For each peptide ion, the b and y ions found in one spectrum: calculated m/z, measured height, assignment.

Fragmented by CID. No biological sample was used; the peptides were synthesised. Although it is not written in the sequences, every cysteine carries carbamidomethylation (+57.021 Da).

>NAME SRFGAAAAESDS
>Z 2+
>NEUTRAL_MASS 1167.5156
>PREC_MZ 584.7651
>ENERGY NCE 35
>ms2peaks
221.077  7 <y2+>, 244.140  28 <b2+>, 295.656  2 <b6++>, 308.109  13 <y3+>,
366.693  5 <b8++>, 391.209  3 <b3+>, 431.214  27 <b9++>, 437.151  20 <y4+>,
448.230  12 <b4+>, 474.730  23 <b10++>, 508.189  28 <y5+>, 519.267  36 <b5+>,
532.244  100 <b11++>, 541.249  7 <y11++>, 590.305  13 <b6+>, 650.263  9 <y7+>,
661.342  56 <b7+>, 721.300  2 <y8+>, 732.379  61 <b8+>, 778.321  2 <y9+>,
861.421  70 <b9+>, 925.390  9 <y10+>, 948.453  23 <b10+>, 1063.480  3 <b11+>

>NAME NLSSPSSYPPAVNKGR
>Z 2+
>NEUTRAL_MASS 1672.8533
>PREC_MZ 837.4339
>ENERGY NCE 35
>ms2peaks
315.166  2 <b3+>, 360.235  6 <y3+>, 402.198  2 <b4+>, 419.748  6 <y8++>,
474.278  20 <y4+>, 499.251  2 <b5+>, 501.280  2 <y9++>, 544.796  2 <y10++>,
573.347  16 <y5+>, 586.283  1 <b6+>, 588.312  5 <y11++>, 636.838  94 <y12++>,
644.384  14 <y6+>, 673.315  5 <b7+>, 680.354  48 <y13++>, 721.867  1 <b14++>,
723.870  77 <y14++>, 741.437  28 <y7+>, 780.412  16 <y15++>, 838.489  12 <y8+>,
933.431  1 <b9+>, 1001.553  42 <y9+>, 1030.484  1 <b10+>, 1088.585  22 <y10+>,
1101.521  3 <b11+>, 1175.617  13 <y11+>, 1200.589  7 <b12+>, 1272.670  100 <y12+>,
1314.632  2 <b13+>, 1359.702  19 <y13+>, 1442.727  3 <b14+>, 1446.734  18 <y14+>,
1499.749  3 <b15+>

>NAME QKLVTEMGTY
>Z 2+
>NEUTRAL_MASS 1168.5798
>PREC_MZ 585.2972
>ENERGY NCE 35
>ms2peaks
182.081  28 <y1+>, 257.161  2 <b2+>, 283.129  17 <y2+>, 340.150  17 <y3+>,
370.245  11 <b3+>, 444.236  4 <b8++>, 469.313  47 <b4+>, 471.191  40 <y4+>,
494.760  57 <b9++>, 521.268  4 <y9++>, 570.361  13 <b5+>, 600.233  15 <y5+>,
699.404  17 <b6+>, 701.281  100 <y6+>, 800.349  13 <y7+>, 830.444  26 <b7+>,
887.466  15 <b8+>, 913.434  21 <y8+>, 988.513  32 <b9+>

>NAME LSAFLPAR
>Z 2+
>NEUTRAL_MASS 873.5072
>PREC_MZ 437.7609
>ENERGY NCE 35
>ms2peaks
175.119  2 <y1+>, 201.123  38 <b2+>, 246.156  4 <y2+>, 272.160  17 <b3+>,
302.184  3 <y5++>, 337.703  21 <y6++>, 343.209  79 <y3+>, 381.219  12 <y7++>,
419.229  90 <b4+>, 456.293  61 <y4+>, 532.313  37 <b5+>, 603.361  53 <y5+>,
629.366  4 <b6+>, 674.398  100 <y6+>, 761.430  17 <y7+>

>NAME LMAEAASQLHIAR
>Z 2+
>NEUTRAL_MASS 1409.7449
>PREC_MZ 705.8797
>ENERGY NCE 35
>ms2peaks
245.132  10 <b2+>, 246.156  16 <y2+>, 316.169  10 <b3+>, 359.240  20 <y3+>,
369.224  6 <y6++>, 412.741  6 <y7++>, 445.212  10 <b4+>, 448.259  8 <y8++>,
483.778  12 <y9++>, 496.299  66 <y4+>, 516.249  12 <b5+>, 548.299  46 <y10++>,
583.817  96 <y11++>, 587.286  20 <b6+>, 609.383  52 <y5+>, 618.824  8 <b12++>,
649.338  36 <y12++>, 674.318  38 <b7+>, 737.442  58 <y6+>, 802.376  16 <b8+>,
824.474  100 <y7+>, 895.511  84 <y8+>, 915.460  24 <b9+>, 966.548  64 <y9+>,
1052.519  22 <b10+>, 1095.591  26 <y10+>, 1165.603  34 <b11+>, 1166.628  40 <y11+>,
1236.641  14 <b12+>

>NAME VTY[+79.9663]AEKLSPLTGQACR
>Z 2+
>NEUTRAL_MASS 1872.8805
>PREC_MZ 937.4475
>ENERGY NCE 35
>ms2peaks
335.150  1 <y2+>, 406.187  4 <y3+>, 444.153  7 <b3+>, 486.726  2 <b8++>,
515.190  6 <b4+>, 534.245  2 <y4+>, 591.267  14 <y5+>, 615.835  4 <y11++>,
642.318  2 <b11++>, 644.233  17 <b5+>, 680.356  1 <y12++>, 692.314  36 <y6+>,
715.875  4 <y13++>, 770.376  1 <b14++>, 772.328  18 <b6+>, 805.398  17 <y7+>,
837.389  22 <y14++>, 850.392  2 <b15++>, 885.412  32 <b7+>, 887.913  39 <y15++>,
902.451  97 <y8+>, 972.444  23 <b8+>, 989.483  100 <y9+>, 1069.497  2 <b9+>,
1102.567  45 <y10+>, 1182.581  11 <b10+>, 1230.662  21 <y11+>, 1283.628  4 <b11+>,
1340.650  2 <b12+>, 1359.705  8 <y12+>, 1430.742  4 <y13+>, 1468.708  3 <b13+>,
1539.745  3 <b14+>, 1699.776  3 <b15+>

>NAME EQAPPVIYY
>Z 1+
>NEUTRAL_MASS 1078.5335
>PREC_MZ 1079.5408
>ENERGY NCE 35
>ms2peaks
622.320  9 <b6+>, 654.350  2 <y5+>, 735.404  64 <b7+>, 751.403  100 <y6+>,
822.440  20 <y7+>, 898.467  37 <b8+>

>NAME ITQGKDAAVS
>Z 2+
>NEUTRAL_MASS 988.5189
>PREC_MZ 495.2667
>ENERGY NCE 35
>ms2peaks
215.139  33 <b2+>, 343.198  4 <b3+>, 388.201  73 <y8++>, 400.219  5 <b4+>,
438.725  43 <y9++>, 442.745  2 <b9++>, 590.314  10 <y6+>, 643.341  3 <b6+>,
647.336  73 <y7+>, 714.378  1 <b7+>, 775.394  100 <y8+>, 876.442  14 <y9+>

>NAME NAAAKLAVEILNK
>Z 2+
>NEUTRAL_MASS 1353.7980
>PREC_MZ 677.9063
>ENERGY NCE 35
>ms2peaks
261.156  21 <y2+>, 328.162  2 <b4+>, 374.240  23 <y3+>, 434.748  3 <b9++>,
456.257  30 <b5+>, 487.324  32 <y4+>, 491.290  1 <b10++>, 514.329  7 <y9++>,
547.832  1 <b11++>, 549.848  4 <y10++>, 569.341  49 <b6+>, 585.366  2 <y11++>,
616.366  56 <y5+>, 620.885  32 <y12++>, 640.378  32 <b7+>, 715.435  47 <y6+>,
739.446  36 <b8+>, 786.472  94 <y7+>, 868.489  22 <b9+>, 899.556  100 <y8+>,
981.573  27 <b10+>, 1094.657  32 <b11+>, 1208.700  12 <b12+>

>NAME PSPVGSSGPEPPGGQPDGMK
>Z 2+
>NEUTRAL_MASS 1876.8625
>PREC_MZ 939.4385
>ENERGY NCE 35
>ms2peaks
335.175  5 <y3+>, 381.213  1 <b4+>, 438.235  2 <b5+>, 525.267  2 <b6+>,
547.254  16 <y5+>, 605.282  2 <y12++>, 612.299  2 <b7+>, 669.320  3 <b8+>,
675.313  3 <y6+>, 720.825  1 <y15++>, 732.334  4 <y7+>, 749.336  4 <y16++>,
766.373  2 <b9+>, 789.356  8 <y8+>, 847.396  77 <y18++>, 886.409  10 <y9+>,
890.912  7 <y19++>, 895.416  55 <b10+>, 983.461  100 <y10+>, 992.468  3 <b11+>,
1089.521  2 <b12+>, 1112.504  2 <y11+>, 1146.543  1 <b13+>, 1203.564  2 <b14+>,
1209.557  23 <y12+>, 1266.578  19 <y13+>, 1331.623  14 <b15+>, 1353.610  12 <y14+>,
1440.642  5 <y15+>, 1497.664  14 <y16+>, 1543.702  15 <b17+>, 1596.732  2 <y17+>,
1731.764  4 <b19+>

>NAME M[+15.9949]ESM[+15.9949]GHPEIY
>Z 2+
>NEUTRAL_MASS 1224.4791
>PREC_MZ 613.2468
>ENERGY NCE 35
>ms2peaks
182.081  3 <y1+>, 277.085  6 <b2+>, 295.165  6 <y2+>, 364.117  2 <b3+>,
466.168  13 <b8++>, 511.153  2 <b4+>, 521.261  18 <y4+>, 522.710  100 <b9++>,
568.174  1 <b5+>, 705.233  17 <b6+>, 715.341  5 <y6+>, 862.376  4 <y7+>,
931.328  12 <b8+>, 949.408  14 <y8+>, 1044.412  6 <b9+>

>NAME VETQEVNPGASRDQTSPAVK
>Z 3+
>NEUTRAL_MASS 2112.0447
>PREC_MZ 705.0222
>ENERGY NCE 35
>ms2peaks
229.118  5 <b2+>, 330.166  3 <b3+>, 414.271  4 <y4+>, 458.225  3 <b4+>,
501.303  2 <y5+>, 544.788  8 <y10++>, 580.307  3 <y11++>, 587.267  9 <b5+>,
602.351  5 <y6+>, 608.818  3 <y12++>, 634.815  2 <b12++>, 657.344  26 <y13++>,
686.336  7 <b6+>, 714.365  36 <y14++>, 730.409  2 <y7+>, 756.358  1 <b14++>,
763.900  69 <y15++>, 800.378  5 <b7+>, 806.882  6 <b15++>, 828.421  67 <y16++>,
845.436  1 <y8+>, 892.450  30 <y17++>, 934.443  4 <b18++>, 942.974  100 <y18++>,
1007.495  6 <y19++>, 1025.490  1 <b10+>